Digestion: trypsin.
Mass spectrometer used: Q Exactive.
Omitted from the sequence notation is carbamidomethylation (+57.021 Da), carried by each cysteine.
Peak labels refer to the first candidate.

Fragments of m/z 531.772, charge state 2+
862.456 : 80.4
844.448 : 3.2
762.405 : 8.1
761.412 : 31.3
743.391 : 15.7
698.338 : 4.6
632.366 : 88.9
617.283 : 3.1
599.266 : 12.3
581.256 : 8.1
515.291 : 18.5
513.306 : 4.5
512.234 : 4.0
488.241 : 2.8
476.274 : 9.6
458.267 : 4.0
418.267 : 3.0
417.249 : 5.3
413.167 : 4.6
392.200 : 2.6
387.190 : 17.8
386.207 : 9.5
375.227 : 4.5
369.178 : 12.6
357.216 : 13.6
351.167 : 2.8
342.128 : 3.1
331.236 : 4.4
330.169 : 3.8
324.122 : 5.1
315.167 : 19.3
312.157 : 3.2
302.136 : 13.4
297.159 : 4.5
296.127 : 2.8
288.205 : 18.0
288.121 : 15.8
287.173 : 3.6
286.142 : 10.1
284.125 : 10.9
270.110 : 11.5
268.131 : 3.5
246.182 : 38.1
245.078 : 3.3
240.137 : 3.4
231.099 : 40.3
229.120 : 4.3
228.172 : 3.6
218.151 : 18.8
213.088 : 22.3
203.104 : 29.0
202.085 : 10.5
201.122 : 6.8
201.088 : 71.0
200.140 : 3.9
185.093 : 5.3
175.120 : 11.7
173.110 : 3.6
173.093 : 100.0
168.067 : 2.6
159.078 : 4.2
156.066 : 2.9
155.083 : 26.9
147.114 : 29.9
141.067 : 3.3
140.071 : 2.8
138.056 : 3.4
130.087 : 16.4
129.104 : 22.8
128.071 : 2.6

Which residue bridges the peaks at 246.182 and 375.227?
Gap 129.045: glutamate (E), residue mass 129.043.

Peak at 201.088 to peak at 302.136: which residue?
The peaks are 101.048 apart, matching threonine (T) with residue mass 101.048.

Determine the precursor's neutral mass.
It comes to 1061.529 Da, via (m/z − 1.00728) × 2.

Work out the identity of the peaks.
[(147.114, "y1"), (246.182, "y2"), (375.227, "y3"), (476.274, "y4"), (632.366, "y6"), (761.412, "y7"), (862.456, "y8"), (201.088, "b2"), (302.136, "b3"), (129.104, "y1-H2O"), (130.087, "y1-NH3"), (228.172, "y2-H2O"), (357.216, "y3-H2O"), (458.267, "y4-H2O"), (515.291, "y5-H2O"), (743.391, "y7-H2O"), (844.448, "y8-H2O"), (284.125, "b3-H2O"), (413.167, "b4-H2O"), (512.234, "b5-H2O"), (173.093, "a2"), (141.067, "internal-GT-H2O"), (159.078, "internal-GT"), (203.104, "internal-ET-CO"), (213.088, "internal-ET-H2O"), (229.120, "internal-EV"), (231.099, "internal-ET"), (268.131, "internal-EVG-H2O"), (270.110, "internal-GTE-H2O"), (286.142, "internal-EVG"), (288.121, "internal-GTE"), (312.157, "internal-TEV-H2O"), (330.169, "internal-TEV"), (387.190, "internal-TEVG")]

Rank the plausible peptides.
AETEVGTEVK [high, 99%]

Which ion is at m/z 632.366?
Peak m/z 632.366 -> y6: the last 6 residues (VGTEVK), charge 1+.

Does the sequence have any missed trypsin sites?
Missed cleavages: none.

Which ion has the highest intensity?
You are looking at a2 at m/z 173.093, which corresponds to the first 2 residues (AE), charge 1+, minus CO.